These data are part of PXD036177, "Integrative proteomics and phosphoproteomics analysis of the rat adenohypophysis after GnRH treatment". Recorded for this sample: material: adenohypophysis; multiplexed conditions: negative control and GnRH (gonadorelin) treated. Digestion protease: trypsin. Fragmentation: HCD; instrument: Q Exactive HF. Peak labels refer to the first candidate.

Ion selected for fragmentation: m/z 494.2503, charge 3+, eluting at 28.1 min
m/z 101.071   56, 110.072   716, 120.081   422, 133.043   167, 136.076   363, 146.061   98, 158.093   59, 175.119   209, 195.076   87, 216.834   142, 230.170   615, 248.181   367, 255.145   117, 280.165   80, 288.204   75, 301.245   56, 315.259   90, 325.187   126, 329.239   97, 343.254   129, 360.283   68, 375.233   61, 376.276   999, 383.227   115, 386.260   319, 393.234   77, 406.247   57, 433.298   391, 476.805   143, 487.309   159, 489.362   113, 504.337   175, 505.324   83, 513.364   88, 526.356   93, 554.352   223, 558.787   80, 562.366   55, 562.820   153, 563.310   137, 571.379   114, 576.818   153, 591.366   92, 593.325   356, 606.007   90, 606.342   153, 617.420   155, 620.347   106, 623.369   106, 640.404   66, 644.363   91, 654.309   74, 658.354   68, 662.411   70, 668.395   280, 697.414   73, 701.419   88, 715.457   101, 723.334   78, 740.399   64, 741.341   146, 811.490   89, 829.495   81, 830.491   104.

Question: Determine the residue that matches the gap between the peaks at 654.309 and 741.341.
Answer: The difference is 87.032, which corresponds to serine (S), residue mass 87.032.

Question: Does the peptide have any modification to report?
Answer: Yes (a TMT 6/10/11-plex tag on the N-terminus, carbamidomethylation on C3, carbamidomethylation on C6 and a TMT 6/10/11-plex tag on K8).

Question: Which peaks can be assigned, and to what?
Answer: {"y1 +K[TMT6plex]": 376.28, "y2 +G": 433.30, "y3 +C[Carbamidomethyl]": 593.33, "y4 +F": 740.40, "b1 +[TMT6plex]-Y": 393.23, "b3 +TC[Carbamidomethyl]": 654.31, "b4 +S": 741.34, "b4-H2O": 723.33, "imm(F)": 120.08, "imm(C(cam))": 133.04, "imm(Y)": 136.08, "intact tag": 230.17}

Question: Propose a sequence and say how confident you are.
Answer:
* [TMT6plex]-YTC[Carbamidomethyl]SFC[Carbamidomethyl]GK[TMT6plex] (confidence 0.99)

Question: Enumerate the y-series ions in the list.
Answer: y1, y2, y3 and y4.

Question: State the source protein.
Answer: Large ribosomal subunit protein eL43 (Rpl37a, P61515), residues 37 to 44; number of other genes with the same peptide: 3.